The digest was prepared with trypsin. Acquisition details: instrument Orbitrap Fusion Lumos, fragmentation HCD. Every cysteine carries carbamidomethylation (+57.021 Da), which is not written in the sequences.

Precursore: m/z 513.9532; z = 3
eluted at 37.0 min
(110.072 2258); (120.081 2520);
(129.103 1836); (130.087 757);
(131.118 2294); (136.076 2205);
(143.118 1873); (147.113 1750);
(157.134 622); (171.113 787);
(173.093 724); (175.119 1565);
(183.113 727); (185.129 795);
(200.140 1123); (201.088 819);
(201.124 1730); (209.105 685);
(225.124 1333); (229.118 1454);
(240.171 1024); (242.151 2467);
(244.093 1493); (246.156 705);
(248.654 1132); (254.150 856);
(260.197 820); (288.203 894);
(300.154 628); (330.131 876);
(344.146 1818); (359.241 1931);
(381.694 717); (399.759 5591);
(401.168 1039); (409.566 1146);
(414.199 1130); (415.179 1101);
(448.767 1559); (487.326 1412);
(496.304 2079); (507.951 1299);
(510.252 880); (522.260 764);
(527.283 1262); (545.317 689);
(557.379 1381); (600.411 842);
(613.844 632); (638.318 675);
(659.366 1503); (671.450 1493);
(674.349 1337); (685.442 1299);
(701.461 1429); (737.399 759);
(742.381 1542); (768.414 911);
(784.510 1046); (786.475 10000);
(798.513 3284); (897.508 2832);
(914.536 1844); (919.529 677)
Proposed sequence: EAIHAVFLYHAIR
Est. probability: 0.99
Lower-ranked matches: none in contention
PTMs: none
Formula: C73H110N20O17
Monoisotopic mass: 1538.8358 Da
Matched intensity: 24%
Cleavages seen: 10 of 12
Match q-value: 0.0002
Precursor neutral mass: 1538.838 Da
Assignments: [(120.081, "F immonium"), (110.072, "H immonium"), (136.076, "Y immonium"), (496.304, "y4"), (359.241, "y3"), (175.119, "y1"), (659.366, "y5"), (507.951, "parent-H2O^3"), (409.566, "y10^3"), (248.654, "y4^2"), (768.414, "b7"), (288.203, "y2"), (201.088, "b2"), (173.093, "a2"), (545.317, "y9^2"), (919.529, "y7"), (613.844, "y10^2")]
Further peaks fit a co-eluting peptide: LQDAINILK (2+), giving y1 147.113, b2 242.151, y2 260.197, y4 487.326, y5 600.411, y6 671.450, y7 786.475, y8 914.536